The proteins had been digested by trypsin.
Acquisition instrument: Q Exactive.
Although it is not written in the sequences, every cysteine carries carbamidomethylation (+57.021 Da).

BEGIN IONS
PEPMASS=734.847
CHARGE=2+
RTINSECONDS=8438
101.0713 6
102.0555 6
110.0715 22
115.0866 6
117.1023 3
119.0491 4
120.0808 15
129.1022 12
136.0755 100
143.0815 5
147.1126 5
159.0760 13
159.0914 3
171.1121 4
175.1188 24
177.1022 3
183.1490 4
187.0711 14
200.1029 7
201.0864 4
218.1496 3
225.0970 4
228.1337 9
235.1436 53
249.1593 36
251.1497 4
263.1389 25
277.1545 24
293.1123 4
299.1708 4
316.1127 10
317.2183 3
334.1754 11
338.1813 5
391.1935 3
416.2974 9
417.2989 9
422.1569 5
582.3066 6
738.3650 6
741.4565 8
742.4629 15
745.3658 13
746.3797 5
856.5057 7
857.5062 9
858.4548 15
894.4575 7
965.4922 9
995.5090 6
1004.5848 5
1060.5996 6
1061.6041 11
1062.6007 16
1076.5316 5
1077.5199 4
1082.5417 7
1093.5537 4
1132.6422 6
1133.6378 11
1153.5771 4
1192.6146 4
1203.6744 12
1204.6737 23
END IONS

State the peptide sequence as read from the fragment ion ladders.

The neutral mass calculated from the precursor m/z 734.847 and charge 2+ is 1467.679 Da.

y series, read from the C-terminus, beginning at water plus a proton (19.018):
y1 175.1188: +156.1010 = R
y2 338.1813: +163.0625 = Y
y4 582.3066: +244.1253 = possibly F + P, or L/I + M (order not shown)
y5 745.3658: +163.0592 = Y
y6 858.4548: +113.0890 = L/I
y7 995.5090: +137.0542 = H
y8 1082.5417: +87.0327 = S
y9 1153.5771: +71.0354 = A
Last y -> MH+ (whole peptide): 315.11 = possibly E + W (order not shown)

b-ion ladder, read starting at the N-terminus, from a single proton (1.007):
b(n) 187.0711: +186.0638 = possibly W, or A + D, or E + G (order not shown)
b(n) 316.1127: +129.0416 = E

The steps fix <186.0638>EASHLY<244.1253>YR, where a mass stands for residues that they leave open. L stands for leucine or isoleucine, which have the same mass.

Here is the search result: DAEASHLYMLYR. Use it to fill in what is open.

Gap 186.0638 -> DA (186.064)
Gap 244.1253 -> ML (244.125)
Calculated mass 1467.682 Da; observed 1467.679 Da.

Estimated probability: 99%
What each peak is: 136.0755 is Imm-Y | 175.1188 is y1 | 110.0715 is Imm-H | 858.4548 is y6 | 187.0711 is b2 | 159.0760 is a2 | 745.3658 is y5 | 316.1127 is b3 | 1082.5417 is y8 | 582.3066 is y4 | 995.5090 is y7 | 102.0555 is Imm-E | 338.1813 is y2 | 1153.5771 is y9
Probable second peptide in the scan: IYVQAGVYEEVAK, charge 2, m/z 734.89; its peaks: 147.1126 is y1 | 218.1496 is y2 | 277.1545 is b2 | 317.2183 is y3 | 738.3650 is y6 | 894.4575 is y8 | 965.4922 is y9 | 1093.5537 is y10 | 1192.6146 is y11